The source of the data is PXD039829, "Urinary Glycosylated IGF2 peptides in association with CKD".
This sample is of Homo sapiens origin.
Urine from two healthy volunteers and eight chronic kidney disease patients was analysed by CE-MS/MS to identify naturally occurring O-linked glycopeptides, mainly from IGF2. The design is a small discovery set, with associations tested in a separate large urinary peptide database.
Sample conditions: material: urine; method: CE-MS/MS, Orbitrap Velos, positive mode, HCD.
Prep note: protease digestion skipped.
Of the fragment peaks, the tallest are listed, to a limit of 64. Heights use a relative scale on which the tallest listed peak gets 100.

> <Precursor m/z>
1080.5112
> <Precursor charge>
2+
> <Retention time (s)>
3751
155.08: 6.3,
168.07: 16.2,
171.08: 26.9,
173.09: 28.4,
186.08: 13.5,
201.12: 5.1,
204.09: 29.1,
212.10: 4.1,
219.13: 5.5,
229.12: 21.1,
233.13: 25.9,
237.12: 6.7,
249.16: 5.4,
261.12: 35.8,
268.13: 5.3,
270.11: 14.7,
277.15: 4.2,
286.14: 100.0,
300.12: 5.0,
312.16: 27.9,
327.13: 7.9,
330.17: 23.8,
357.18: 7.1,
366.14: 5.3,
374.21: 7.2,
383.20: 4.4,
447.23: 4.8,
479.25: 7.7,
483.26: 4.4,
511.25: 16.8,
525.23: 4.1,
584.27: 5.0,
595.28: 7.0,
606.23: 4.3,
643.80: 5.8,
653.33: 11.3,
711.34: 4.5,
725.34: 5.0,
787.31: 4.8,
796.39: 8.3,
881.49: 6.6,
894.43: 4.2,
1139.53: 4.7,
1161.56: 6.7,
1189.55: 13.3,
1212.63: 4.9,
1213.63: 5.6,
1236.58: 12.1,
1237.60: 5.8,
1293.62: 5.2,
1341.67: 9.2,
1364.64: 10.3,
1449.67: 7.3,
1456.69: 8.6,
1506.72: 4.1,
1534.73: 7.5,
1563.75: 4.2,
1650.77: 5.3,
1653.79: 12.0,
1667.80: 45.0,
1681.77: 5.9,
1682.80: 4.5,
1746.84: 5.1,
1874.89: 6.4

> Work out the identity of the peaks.
y2 +IS: 219.13
y4 +PY: 479.25
y7 +RVF: 881.49
y10 +TTE: 1212.63
y11 +E: 1341.67
y12 +D: 1456.69
y14 +PN: 1667.80
b2 +LD: 229.12
b3 +T: 330.17
b14: 1681.77
y14-NH3: 1650.77
b3-H2O: 312.16
a2: 201.12
internal-PND: 327.13
internal-PYI: 374.21
y10 13C: 1213.63

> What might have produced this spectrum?
LDTYPNDETTERVFPYIS
Estimated confidence: very high
Alternative assignments: none close

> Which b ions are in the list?
b2, b3 and b14.

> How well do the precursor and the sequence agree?
The theoretical value, m/z 1080.5102, yields a relative error of +0.9 ppm.

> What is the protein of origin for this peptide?
Vesicular integral-membrane protein VIP36 (LMAN2, Q12907), residues 161 to 178.

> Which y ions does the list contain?
y2, y4, y7, y10, y11, y12 and y14.